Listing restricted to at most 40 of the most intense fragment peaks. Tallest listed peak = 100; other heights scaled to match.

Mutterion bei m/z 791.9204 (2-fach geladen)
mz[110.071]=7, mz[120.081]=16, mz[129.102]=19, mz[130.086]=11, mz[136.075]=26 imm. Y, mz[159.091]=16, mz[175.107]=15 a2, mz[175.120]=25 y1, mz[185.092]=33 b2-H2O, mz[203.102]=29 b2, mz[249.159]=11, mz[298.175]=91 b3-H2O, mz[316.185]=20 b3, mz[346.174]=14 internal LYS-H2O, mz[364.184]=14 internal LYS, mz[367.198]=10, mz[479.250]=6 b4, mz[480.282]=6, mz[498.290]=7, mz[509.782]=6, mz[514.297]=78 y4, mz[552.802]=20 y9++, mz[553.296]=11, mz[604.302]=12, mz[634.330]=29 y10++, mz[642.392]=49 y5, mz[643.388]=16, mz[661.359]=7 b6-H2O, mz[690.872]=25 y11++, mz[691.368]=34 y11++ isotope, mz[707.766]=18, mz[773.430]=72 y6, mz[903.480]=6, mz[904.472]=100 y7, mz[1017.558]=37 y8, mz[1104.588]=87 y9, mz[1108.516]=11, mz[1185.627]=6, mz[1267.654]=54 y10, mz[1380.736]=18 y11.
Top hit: TTLYSLMMKPIQ[Deamidated]R, 0.99
Formula: C70H119N17O20S2 | Protein match: Rho guanine nucleotide exchange factor 10 (ARHGEF10, O15013) | Location: 554-566 | Protein's organism: Homo sapiens | Neutral mass: 1581.826 Da

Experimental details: The sample originates from Homo sapiens. Enzyme used for proteolysis: trypsin. Spectra were acquired by HCD fragmentation.